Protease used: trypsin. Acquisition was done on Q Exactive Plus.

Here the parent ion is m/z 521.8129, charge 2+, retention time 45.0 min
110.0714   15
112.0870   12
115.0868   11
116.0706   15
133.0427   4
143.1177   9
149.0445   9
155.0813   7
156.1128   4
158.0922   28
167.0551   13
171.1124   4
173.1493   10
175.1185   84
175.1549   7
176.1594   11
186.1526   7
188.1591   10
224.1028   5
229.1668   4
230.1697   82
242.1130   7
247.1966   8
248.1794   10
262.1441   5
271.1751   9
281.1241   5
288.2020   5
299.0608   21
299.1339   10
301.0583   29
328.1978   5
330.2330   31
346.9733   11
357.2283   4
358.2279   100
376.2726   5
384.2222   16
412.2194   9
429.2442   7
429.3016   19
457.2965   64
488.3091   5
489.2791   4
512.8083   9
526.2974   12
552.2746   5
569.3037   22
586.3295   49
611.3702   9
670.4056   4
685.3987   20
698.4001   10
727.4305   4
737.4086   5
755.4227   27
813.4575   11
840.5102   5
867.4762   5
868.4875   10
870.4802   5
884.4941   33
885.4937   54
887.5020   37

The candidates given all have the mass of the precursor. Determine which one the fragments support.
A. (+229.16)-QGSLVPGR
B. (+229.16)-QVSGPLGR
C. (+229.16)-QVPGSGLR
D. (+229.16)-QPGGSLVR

C
Matches (b and y ions) = 4 for A, 6 for B, 10 for C and 3 for D.

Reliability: 99%
Interpreted peaks: 112.0870 is immonium R-NH3, 143.1177 is internal GL-CO, 155.0813 is internal PG, 158.0922 is y1-NH3, 171.1124 is internal GL, 175.1185 is y1, 224.1028 is internal PGS-H2O, 230.1697 is tag ion, 242.1130 is internal PGS, 271.1751 is y2-NH3, 288.2020 is y2, 299.1339 is internal PGSG, 328.1978 is y3-NH3, 330.2330 is a1, 358.2279 is b1, 412.2194 is internal PGSGL, 429.3016 is a2, 457.2965 is b2, 489.2791 is y5, 512.8083 is prec-H2O++, 569.3037 is y6-NH3, 586.3295 is y6, 611.3702 is b4, 670.4056 is a5, 685.3987 is y7, 698.4001 is b5, 727.4305 is a6, 737.4086 is b6-H2O, 755.4227 is b6